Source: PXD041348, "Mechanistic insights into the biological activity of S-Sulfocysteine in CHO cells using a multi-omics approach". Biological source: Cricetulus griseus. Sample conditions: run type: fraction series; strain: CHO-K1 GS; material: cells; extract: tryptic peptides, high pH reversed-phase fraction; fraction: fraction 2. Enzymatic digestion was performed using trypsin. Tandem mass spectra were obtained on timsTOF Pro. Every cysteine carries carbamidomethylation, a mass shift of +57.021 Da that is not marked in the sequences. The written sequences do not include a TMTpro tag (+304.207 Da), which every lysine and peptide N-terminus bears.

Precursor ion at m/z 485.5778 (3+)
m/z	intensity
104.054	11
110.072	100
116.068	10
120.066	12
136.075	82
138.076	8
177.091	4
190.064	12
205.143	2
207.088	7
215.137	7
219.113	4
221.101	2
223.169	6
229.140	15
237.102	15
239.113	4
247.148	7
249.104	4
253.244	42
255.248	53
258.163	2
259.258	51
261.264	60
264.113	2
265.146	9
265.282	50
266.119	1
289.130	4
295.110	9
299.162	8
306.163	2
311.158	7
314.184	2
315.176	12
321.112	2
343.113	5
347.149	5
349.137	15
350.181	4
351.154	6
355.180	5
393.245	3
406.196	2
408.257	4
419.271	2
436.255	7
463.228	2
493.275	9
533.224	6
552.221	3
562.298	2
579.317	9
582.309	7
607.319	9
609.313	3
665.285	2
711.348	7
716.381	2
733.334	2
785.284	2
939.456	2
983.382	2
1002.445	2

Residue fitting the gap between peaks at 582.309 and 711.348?
The two peaks differ by 129.039; this matches glutamate (E), residue mass 129.043.

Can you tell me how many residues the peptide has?
Residues: 9.

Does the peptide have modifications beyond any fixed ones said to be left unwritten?
No, there is none to report.

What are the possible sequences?
MGNHELYMR
Conf.: 98%

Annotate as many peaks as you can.
imm. H: 110.07
imm. Y: 136.08
imm. M: 104.05
b3: 607.32
b2: 493.28
a3: 579.32
y4: 582.31
y5: 711.35
b1: 436.26
a1: 408.26
y2-NH3: 289.13
y8-NH3: 1002.45
int ELY: 406.20
y2: 306.16

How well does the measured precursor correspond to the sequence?
Taking 485.5783 as the calculated m/z, the error equals -1.0 ppm.

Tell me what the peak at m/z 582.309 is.
The m/z 582.309 peak is y4, meaning the last 4 residues (LYMR), charge 1+.

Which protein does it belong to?
Radixin (H671_4g11399, A0A061I5M2), residues 344 to 352; number of other genes with the same peptide: 7.